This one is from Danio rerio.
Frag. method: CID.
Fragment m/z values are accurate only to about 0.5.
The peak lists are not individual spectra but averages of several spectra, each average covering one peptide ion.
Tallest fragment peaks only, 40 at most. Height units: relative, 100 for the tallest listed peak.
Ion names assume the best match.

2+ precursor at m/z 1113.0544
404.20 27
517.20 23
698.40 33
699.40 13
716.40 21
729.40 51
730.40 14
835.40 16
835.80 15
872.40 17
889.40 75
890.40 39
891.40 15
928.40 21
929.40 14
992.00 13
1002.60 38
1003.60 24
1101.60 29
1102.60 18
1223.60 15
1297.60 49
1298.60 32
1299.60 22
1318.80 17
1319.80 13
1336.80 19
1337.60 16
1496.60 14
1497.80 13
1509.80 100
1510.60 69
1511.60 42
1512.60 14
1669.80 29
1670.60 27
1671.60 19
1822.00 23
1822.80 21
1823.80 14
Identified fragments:
404.20	y3
517.20	y4
698.40	b6-H2O
699.40	b6-H2O isotope
716.40	b6
729.40	y6
730.40	y6 isotope
835.40	y14 2+
872.40	y7-NH3
889.40	y7
890.40	y7 isotope
928.40	b8
929.40	b8 isotope
992.00	y17 2+
1002.60	y8
1003.60	y8 isotope
1101.60	y9
1102.60	y9 isotope
1223.60	b11
1297.60	y11
1298.60	y11 isotope
1318.80	b12-H2O
1319.80	b12-H2O isotope
1336.80	b12
1509.80	y13
1669.80	y14
1822.00	b16
1822.80	b16 isotope
Candidate: IETVLC[+57.0215]PDPVVIC[+57.0215]PDLPC[+57.0215]K
Probability: 99%
Lower-ranked matches: none close
Mods: carbamidomethylation on C6, carbamidomethylation on C13 and carbamidomethylation on C18
Molecular formula: C97H161N23O30S3
Share of listed intensity explained: 74%